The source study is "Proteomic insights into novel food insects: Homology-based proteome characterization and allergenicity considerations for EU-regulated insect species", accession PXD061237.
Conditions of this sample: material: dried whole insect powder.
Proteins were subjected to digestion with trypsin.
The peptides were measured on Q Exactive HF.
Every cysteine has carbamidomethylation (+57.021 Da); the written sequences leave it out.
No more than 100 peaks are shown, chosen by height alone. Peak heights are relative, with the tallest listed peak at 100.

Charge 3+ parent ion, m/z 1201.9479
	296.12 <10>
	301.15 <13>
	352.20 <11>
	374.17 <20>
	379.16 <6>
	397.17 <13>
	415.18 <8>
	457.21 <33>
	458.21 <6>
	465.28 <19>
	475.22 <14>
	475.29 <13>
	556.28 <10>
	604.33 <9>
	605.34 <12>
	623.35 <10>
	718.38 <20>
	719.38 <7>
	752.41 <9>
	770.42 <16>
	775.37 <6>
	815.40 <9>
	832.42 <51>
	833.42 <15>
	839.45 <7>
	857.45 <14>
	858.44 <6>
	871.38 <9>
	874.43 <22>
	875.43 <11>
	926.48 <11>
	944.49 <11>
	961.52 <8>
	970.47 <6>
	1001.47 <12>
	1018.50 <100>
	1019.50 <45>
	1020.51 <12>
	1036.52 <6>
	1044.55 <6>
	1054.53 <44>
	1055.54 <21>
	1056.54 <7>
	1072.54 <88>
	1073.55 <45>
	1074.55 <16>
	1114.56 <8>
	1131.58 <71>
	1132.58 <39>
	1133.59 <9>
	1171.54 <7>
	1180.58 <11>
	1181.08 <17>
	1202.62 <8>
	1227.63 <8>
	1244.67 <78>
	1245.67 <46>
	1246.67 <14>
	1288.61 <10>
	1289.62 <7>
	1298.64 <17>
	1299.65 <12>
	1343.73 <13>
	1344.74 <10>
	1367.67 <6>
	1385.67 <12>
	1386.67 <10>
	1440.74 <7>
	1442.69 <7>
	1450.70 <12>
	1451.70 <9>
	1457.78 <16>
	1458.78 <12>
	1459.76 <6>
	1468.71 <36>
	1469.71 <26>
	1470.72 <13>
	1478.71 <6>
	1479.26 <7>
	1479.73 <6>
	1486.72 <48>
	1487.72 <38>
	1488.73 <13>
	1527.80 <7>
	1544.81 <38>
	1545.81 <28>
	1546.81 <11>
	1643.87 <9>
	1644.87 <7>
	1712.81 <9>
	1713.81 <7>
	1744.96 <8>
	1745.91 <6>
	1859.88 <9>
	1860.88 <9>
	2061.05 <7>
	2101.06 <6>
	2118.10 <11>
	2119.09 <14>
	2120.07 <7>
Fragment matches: 475.29 = y4+ | 604.33 = y5+ +E | 718.38 = y6+ +N | 832.42 = y7+ +N | 1018.50 = y8+ +W | 1131.58 = y9+ +I | 1244.67 = y10+ +I | 1343.73 = y11+ +V | 1457.78 = y12+ +N | 1544.81 = y13+ +S | 1643.87 = y14+ +V | 2118.10 = y18+ | 352.20 = b3+ +HTI | 465.28 = b4+ +I | 623.35 = b6+ +GT | 770.42 = b7+ +F | 857.45 = b8+ +S | 944.49 = b9+ +S | 1072.54 = b10+ +Q | 1298.64 = b12+ +PE | 1385.67 = b13+ +S | 1486.72 = b14+ +T | 1712.81 = b16+ +PE | 1859.88 = b17+ +F | 1180.58 = b22++ | 815.40 = y7-NH3+ | 1001.47 = y8-NH3+ | 1114.56 = y9-NH3+ | 1227.63 = y10-NH3+ | 1440.74 = y12-NH3+ | 1527.80 = y13-NH3+ | 2101.06 = y18-NH3+ | 605.34 = b6-H2O+ | 752.41 = b7-H2O+ | 839.45 = b8-H2O+ | 926.48 = b9-H2O+ | 1054.53 = b10-H2O+ | 1367.67 = b13-H2O+ | 1468.71 = b14-H2O+ | 1044.55 = a10+ | 301.15 = int. VSN | 374.17 = int. PEF | 415.18 = int. PEST | 475.22 = int. TPEF | 719.38 = y6+ 13C | 833.42 = y7+ 13C | 1019.50 = y8+ 13C | 1020.51 = y8+ 13C2 | 1055.54 = b10-H2O+ 13C | 1056.54 = b10-H2O+ 13C2 | 1073.55 = b10+ 13C | 1074.55 = b10+ 13C2 | 1132.58 = y9+ 13C | 1133.59 = y9+ 13C2 | 1181.08 = b22++ 13C | 1245.67 = y10+ 13C | 1246.67 = y10+ 13C2 | 1299.65 = b12+ 13C | 1344.74 = y11+ 13C | 1386.67 = b13+ 13C | 1458.78 = y12+ 13C | 1469.71 = b14-H2O+ 13C | 1470.72 = b14-H2O+ 13C2 | 1487.72 = b14+ 13C | 1488.73 = b14+ 13C2 | 1545.81 = y13+ 13C | 1546.81 = y13+ 13C2 | 1644.87 = y14+ 13C | 1713.81 = b16+ 13C | 1860.88 = b17+ 13C | 2119.09 = y18+ 13C
Call: HTIIGTFSSQPESTPEFTVSNVIIWNNENTLK
Confidence in the match: 99%
Elemental formula: C161H247N41O53
Mass error: +9.0 ppm
Bonds covered: 23 of 31
Source protein: Apolipophorins (Q9U943)
Location: 1726-1757